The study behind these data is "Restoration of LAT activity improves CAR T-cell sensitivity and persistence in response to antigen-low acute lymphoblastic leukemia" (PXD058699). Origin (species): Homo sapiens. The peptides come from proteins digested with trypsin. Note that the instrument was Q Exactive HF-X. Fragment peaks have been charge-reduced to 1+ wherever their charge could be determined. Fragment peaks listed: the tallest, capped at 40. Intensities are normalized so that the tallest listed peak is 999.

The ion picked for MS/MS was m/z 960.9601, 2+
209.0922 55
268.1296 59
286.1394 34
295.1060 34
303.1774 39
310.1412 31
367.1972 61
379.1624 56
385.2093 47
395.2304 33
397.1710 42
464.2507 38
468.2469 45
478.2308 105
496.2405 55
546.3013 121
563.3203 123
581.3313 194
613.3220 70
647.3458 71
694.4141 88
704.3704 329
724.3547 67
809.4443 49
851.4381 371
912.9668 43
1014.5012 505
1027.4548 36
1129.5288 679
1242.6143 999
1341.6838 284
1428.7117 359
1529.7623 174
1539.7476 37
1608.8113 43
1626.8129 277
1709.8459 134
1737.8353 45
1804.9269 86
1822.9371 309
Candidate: LT[+79.9663]PTSVLDYFGTGSVQR
Match confidence: firm
Modifications: phosphorylation on T2
Molecular formula: C82H130N21O30P
Calculated mass: 1919.9030 Da
Matched intensity: 80%
Bonds covered: 12 of 16
Protein: Replication factor C subunit 1 (RFC1, P35251)
Protein positions: 160-176
Peak annotations:
int(PTS-H2O): 268.1296
int(PTS): 286.1394
b2+: 295.1060
y2+: 303.1774
int(PTSV): 385.2093
b4-H3PO4+: 395.2304
y5+: 546.3013
b6-H3PO4+: 581.3313
int(PTSVLD): 613.3220
y6+: 647.3458
b7-H3PO4+: 694.4141
y7+: 704.3704
b8-H3PO4+: 809.4443
y8+: 851.4381
y9+: 1014.5012
y10+: 1129.5288
y11+: 1242.6143
y12+: 1341.6838
y13+: 1428.7117
y14+: 1529.7623
y15-H2O+: 1608.8113
y15+: 1626.8129
y16-H3PO4+: 1709.8459